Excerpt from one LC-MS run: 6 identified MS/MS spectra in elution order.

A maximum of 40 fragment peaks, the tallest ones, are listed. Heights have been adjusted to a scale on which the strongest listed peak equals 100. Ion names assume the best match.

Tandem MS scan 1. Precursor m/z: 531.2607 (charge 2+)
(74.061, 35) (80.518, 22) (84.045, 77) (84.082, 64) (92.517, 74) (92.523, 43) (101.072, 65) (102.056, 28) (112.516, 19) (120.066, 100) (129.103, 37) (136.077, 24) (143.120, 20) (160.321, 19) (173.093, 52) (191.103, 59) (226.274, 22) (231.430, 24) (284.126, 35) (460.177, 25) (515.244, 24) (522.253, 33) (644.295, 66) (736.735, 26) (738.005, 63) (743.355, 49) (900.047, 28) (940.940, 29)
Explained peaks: 120.066 y1 +T; 191.103 y2 +A; 515.244 b4; 644.295 b5 +E; 743.355 b6 +V; 102.056 y1-H2O; 173.093 y2-H2O; 522.253 p-H2O++; 74.061 immonium T; 84.045 immonium E-H2O; 84.082 immonium K-NH3; 101.072 immonium Q
Peptide: KEEQEVQAT
Estimated confidence: very high, 99%
Next best: -
Precursor error: +3.0 ppm | Bonds covered: 5 of 8 | Cleavage: one end was not made by the enzyme

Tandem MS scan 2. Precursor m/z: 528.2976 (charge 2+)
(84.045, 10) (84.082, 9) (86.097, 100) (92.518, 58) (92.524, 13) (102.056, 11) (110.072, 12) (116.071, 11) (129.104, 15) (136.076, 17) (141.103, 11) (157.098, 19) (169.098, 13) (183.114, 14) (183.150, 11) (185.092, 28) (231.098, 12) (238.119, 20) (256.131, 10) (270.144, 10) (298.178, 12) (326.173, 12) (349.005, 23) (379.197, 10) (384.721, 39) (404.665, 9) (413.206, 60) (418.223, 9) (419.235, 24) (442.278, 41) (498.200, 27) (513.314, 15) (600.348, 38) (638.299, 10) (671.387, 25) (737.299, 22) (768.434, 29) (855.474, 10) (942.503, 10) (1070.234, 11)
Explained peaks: 442.278 y4; 513.314 y5 +A; 600.348 y6 +S; 671.387 y7 +A; 768.434 y8 +P; 384.721 y8++; 855.474 y9 +S; 942.503 y10 +S; 419.235 y9-H2O++; 183.114 b2-H2O; 270.144 b3-H2O; 141.103 int. PA-CO; 157.098 int. SP-CO; 169.098 int. PA; 185.092 int. SP; 238.119 int. SPA-H2O; 256.131 int. SPA; 86.097 immonium L/I
Peptide: ISSPASAPIGR
Estimated confidence: very high, 99%
Next best: -
Precursor error: +3.3 ppm | Bonds covered: 7 of 10 | Cleavage: one end was not made by the enzyme

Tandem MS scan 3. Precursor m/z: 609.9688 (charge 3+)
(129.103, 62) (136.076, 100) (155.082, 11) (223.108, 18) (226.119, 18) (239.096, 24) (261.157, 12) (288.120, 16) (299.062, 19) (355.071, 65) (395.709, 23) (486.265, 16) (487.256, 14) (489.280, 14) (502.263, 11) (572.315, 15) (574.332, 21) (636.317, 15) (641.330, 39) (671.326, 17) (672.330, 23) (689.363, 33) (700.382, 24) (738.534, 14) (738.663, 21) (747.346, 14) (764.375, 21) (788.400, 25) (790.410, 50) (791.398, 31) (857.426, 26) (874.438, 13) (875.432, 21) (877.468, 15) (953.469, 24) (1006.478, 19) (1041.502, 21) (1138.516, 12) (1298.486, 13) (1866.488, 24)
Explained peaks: 261.157 y2 +NK; 574.332 y5 +ANK; 689.363 y6 +D; 790.410 y7 +T; 395.709 y7++; 953.469 y8 +Y; 671.326 y12++; 487.256 b5; 641.330 b7 +PG; 788.400 b8 +F; 875.432 b9 +S; 129.103 y1-H2O; 486.265 y4-NH3; 672.330 y6-NH3; 857.426 b9-H2O; 155.082 int. PG; 226.119 int. APG; 288.120 int. TGQ[+0.9840]; 136.076 immonium Y
Peptide: KTGQ[+0.9840]APGFSYTDANKNK
Estimated confidence: high, 95%
Next best: -
Precursor error: +2.6 ppm | Bonds covered: 8 of 16

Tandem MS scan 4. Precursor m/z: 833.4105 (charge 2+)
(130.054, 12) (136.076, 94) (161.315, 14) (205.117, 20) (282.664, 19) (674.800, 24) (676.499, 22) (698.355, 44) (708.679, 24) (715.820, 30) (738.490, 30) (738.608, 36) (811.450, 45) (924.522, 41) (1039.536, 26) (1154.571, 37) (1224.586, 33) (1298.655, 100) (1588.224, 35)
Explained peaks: 205.117 y2 +VS; 698.355 b7; 811.450 b8 +I; 924.522 b9 +L; 1039.536 b10 +D; 1154.571 b11 +D; 1224.586 b12-NH3; 136.076 immonium Y
Peptide: GIAGRQDILDDSGYVS
Estimated confidence: high, 90%
Next best: -
Precursor error: +3.5 ppm | Bonds covered: 6 of 15 | Cleavage: one end was not made by the enzyme

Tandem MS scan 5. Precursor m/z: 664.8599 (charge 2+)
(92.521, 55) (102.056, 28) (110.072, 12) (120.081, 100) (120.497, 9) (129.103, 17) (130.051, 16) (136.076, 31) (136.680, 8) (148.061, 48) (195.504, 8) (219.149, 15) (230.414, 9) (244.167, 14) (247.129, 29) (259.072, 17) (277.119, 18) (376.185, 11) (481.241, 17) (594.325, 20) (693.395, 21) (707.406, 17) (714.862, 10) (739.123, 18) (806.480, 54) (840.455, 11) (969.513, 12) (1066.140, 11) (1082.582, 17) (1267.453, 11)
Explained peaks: 148.061 y1 +E; 247.129 y2 +V; 594.325 b6; 707.406 b7 +L; 806.480 b8 +V; 1082.582 b10 +FE; 130.051 y1-H2O; 277.119 int. FE; 376.185 int. VFE; 481.241 int. PPNAT; 102.056 immonium E; 120.081 immonium F
Peptide: IPPNATLVFEVE
Estimated confidence: high, 90%
Next best: -
Precursor error: +2.2 ppm | Bonds covered: 5 of 11 | Cleavage: one end was not made by the enzyme

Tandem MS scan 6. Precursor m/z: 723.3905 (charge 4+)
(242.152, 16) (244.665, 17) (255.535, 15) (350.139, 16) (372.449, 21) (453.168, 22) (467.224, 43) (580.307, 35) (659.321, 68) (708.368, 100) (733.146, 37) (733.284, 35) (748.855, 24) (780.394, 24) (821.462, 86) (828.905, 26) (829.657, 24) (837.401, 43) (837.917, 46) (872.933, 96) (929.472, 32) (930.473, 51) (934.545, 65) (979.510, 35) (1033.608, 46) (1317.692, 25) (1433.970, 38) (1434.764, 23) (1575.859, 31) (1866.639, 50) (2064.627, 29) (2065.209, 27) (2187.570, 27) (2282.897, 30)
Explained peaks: 467.224 y3 +YER; 580.307 y4 +L; 708.368 y5 +Q; 821.462 y6 +L; 934.545 y7 +I; 1033.608 y8 +V; 659.321 b12++; 837.401 b15++ +LQD; 872.933 b16++ +A; 929.472 b17++ +L; 828.905 b15-NH3++; 242.152 int. LQ
Peptide: GVNPHVNHLYADLQDALVILQLYER
Estimated confidence: high, 90%
Next best: -
Precursor error: +6.6 ppm | Bonds covered: 9 of 24 | Cleavage: one end was not made by the enzyme

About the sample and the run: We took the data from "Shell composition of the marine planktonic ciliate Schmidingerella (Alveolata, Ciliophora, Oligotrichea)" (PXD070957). Digestion of the proteins employed trypsin. Acquisition details: instrument Q Exactive, fragmentation HCD.